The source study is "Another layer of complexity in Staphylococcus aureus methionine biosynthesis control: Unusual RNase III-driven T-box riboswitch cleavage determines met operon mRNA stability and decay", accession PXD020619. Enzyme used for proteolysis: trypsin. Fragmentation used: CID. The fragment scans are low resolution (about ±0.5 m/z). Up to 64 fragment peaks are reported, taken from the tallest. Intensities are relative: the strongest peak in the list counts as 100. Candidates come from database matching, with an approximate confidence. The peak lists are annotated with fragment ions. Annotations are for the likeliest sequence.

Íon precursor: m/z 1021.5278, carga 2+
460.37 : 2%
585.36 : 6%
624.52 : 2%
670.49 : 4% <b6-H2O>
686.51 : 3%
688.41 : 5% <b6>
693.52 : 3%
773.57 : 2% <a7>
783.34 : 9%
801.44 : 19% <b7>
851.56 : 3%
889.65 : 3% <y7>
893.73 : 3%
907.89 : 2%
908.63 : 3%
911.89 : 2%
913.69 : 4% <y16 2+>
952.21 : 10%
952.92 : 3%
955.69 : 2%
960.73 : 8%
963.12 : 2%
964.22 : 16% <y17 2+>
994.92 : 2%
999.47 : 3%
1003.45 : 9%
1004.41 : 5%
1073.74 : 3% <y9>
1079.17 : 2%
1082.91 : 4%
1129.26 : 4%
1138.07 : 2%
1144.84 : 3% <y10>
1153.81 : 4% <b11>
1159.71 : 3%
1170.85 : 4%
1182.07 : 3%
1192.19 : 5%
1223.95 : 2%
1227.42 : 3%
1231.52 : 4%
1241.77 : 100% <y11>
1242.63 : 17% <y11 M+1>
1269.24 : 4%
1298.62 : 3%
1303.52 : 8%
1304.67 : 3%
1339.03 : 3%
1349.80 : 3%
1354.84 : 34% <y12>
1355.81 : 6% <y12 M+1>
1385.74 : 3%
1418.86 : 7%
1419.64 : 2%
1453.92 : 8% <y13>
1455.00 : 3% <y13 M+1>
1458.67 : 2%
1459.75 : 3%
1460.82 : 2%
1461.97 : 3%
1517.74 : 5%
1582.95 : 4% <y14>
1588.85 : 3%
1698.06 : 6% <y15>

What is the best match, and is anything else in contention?
DTKDEVLPALAYFTFSPK (confidence 99%)

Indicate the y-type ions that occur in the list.
y7, y9, y10, y11, y12, y13, y14, y15, y16 and y17.

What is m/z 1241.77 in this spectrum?
The ion y11 gives the peak at m/z 1241.77; it corresponds to the last 11 residues (PALAYFTFSPK), charge 1+.

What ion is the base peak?
m/z 1241.77 is y11: the last 11 residues (PALAYFTFSPK), charge 1+.